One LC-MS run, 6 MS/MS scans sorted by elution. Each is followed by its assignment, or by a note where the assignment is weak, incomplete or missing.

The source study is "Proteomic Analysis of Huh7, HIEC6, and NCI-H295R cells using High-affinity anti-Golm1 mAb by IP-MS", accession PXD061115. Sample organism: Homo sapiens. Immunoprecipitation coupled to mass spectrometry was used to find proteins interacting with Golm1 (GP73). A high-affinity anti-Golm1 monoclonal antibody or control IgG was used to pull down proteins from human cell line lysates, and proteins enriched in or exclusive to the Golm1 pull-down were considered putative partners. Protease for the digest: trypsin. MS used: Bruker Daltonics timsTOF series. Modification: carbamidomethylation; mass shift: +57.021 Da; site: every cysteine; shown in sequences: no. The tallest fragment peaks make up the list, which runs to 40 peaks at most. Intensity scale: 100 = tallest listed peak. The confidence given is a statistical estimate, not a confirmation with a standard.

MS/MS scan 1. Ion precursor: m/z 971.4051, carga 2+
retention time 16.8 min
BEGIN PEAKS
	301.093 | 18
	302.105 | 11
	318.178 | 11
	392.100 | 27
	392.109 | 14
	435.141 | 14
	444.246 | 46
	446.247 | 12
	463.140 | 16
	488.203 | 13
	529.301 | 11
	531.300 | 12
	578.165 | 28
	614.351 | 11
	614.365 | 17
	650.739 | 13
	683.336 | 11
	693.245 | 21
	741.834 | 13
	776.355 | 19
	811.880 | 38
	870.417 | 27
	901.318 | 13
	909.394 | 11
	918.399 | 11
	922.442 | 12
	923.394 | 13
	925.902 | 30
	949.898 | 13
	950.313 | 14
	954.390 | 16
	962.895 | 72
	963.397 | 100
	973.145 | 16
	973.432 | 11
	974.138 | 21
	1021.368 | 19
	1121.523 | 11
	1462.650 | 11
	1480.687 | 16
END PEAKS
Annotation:
318.178  int(FAV)
392.109  b(3)
444.246  y(4)
463.140  b(4)
578.165  b(5)
614.351  y(6)
962.895  p-NH3 2+
963.397  p-NH3 2+ M+1
1021.368  b(9)
1121.523  y(10)
1462.650  y(13)-NH3
Top hit: CCAADDKEACFAVE[Methyl]GPK - 35%; another sequence or form - 65%
Observed mass: 1940.796 Da

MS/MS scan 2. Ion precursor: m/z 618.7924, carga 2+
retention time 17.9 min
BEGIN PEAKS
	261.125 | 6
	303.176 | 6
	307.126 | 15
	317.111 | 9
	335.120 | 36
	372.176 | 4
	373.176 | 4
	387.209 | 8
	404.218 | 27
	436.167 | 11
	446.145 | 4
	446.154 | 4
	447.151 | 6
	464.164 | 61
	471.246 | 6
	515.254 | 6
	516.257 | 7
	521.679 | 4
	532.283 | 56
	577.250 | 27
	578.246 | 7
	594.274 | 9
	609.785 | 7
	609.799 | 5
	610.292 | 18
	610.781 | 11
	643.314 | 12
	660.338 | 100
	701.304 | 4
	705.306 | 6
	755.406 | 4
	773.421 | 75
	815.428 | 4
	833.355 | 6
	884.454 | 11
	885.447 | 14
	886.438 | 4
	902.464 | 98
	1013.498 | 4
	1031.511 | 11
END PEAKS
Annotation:
303.176  y(3)
307.126  a(2)
317.111  b(2)-H2O
335.120  b(2)
372.176  int(EEL)
387.209  y(7) 2+
404.218  y(4)
436.167  a(3)
446.154  b(3)-H2O
464.164  b(3)
515.254  y(5)-NH3
516.257  y(9) 2+
532.283  y(5)
577.250  b(4)
609.785  p-H2O 2+
643.314  y(6)-NH3
660.338  y(6)
705.306  b(5)
755.406  y(7)-H2O
773.421  y(7)
833.355  b(6)
884.454  y(8)-H2O
885.447  y(8)-NH3
902.464  y(8)
1013.498  y(9)-H2O
1031.511  y(9)
Top hit: [Acetyl]-YEELQQTAGR - 85%; another sequence or form - 15%
Modifications: acetylation on the N-terminus; Molecular formula: C52H81N15O20; Bond coverage: 7 of 9; Organism: Homo sapiens; Observed mass: 1235.570 Da; Order taken from the database: A8-R10

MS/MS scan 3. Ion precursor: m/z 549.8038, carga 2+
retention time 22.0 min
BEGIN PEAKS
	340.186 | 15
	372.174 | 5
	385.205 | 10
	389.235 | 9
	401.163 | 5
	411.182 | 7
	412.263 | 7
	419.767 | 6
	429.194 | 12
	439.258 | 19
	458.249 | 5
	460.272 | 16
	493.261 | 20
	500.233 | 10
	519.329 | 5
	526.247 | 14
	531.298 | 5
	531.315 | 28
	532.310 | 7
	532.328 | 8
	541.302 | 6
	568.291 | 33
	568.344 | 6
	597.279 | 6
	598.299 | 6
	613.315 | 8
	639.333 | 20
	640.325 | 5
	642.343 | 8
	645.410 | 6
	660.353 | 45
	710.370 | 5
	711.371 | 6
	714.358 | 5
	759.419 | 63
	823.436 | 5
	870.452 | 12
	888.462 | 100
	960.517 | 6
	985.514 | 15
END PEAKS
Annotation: nothing assigned
Top hit: none found
Observed mass: 1097.593 Da

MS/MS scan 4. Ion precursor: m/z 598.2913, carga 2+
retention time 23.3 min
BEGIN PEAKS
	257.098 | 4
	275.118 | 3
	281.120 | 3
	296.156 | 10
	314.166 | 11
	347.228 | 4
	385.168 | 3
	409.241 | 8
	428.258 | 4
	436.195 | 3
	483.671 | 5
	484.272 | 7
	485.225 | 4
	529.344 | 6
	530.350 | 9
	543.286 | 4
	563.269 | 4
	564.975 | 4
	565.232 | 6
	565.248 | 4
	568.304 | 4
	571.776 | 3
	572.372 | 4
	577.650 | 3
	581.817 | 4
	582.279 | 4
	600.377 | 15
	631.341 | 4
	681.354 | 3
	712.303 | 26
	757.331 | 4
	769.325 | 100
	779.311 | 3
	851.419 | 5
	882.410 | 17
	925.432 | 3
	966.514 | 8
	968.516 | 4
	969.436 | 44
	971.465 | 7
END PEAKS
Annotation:
296.156  b(3)-H2O
314.166  b(3)
385.168  y(6) 2+
409.241  b(4)-H2O
436.195  y(3)
484.272  b(5)
485.225  y(8) 2+
565.248  y(4)
631.341  b(6)
712.303  y(5)
769.325  y(6)
882.410  y(7)
969.436  y(8)
Top hit: [Acetyl]-ALSIGFETCR - 85%; another sequence or form - 15%
Modifications: acetylation on the N-terminus; Molecular formula: C51H82N14O17S; Bond coverage: 6 of 9; Organism: Homo sapiens; Observed mass: 1194.568 Da; Order taken from the database: A1-L2, T8-R10

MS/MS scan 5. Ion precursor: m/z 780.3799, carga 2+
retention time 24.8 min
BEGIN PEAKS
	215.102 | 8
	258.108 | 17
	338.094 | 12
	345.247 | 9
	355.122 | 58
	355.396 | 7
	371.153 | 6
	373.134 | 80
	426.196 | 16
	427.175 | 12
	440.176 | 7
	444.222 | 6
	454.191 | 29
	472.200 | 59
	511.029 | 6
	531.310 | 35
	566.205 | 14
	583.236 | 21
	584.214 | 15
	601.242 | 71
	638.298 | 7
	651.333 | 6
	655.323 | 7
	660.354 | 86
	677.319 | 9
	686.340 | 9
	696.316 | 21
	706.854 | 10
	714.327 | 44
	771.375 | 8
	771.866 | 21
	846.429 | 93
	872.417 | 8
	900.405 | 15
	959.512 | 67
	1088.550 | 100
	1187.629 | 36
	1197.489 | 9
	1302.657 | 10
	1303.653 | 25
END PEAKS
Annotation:
215.102  int(DV)
258.108  b(2)
345.247  y(3)
355.122  b(3)-H2O
373.134  b(3)
454.191  b(4)-H2O
472.200  b(4)
531.310  y(5)
583.236  b(5)-H2O
584.214  b(5)-NH3
601.242  b(5)
660.354  y(6)
696.316  b(6)-H2O
706.854  y(12)-H2O 2+
714.327  b(6)
771.375  p-H2O 2+
771.866  p-NH3 2+
846.429  y(7)
900.405  b(7)
959.512  y(8)
1088.550  y(9)
1187.629  y(10)
1197.489  b(10)-H2O
1302.657  y(11)
Top hit: [Acetyl]-SQDVELWEGEVVK - 80%; another sequence or form - 20%
Observed mass: 1558.745 Da

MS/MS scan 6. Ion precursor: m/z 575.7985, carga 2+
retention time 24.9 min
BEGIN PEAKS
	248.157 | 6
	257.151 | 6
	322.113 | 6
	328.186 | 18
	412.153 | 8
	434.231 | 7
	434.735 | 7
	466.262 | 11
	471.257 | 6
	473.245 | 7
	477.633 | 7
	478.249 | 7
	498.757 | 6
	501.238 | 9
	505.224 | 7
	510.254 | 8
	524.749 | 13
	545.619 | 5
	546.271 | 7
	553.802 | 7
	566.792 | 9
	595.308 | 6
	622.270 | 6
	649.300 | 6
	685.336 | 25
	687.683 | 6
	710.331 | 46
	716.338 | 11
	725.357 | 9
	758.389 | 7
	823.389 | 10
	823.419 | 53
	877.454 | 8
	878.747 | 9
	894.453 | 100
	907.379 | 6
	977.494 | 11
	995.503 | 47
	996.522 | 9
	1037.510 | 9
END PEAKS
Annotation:
248.157  y(2)
257.151  b(2)
328.186  b(3)
466.262  y(4)
505.224  int(LDEF)
566.792  p-H2O 2+
595.308  y(5)
685.336  b(6)
710.331  y(6)
823.419  y(7)
894.453  y(8)
977.494  y(9)-H2O
995.503  y(9)
Top hit: [Acetyl]-ITALDEFATK - 85%; another sequence or form - 15%
Modifications: acetylation on the N-terminus; Molecular formula: C52H83N11O18; Bond coverage: 7 of 9; Organism: Homo sapiens; Observed mass: 1149.582 Da; Order taken from the database: F7-A8, T9-K10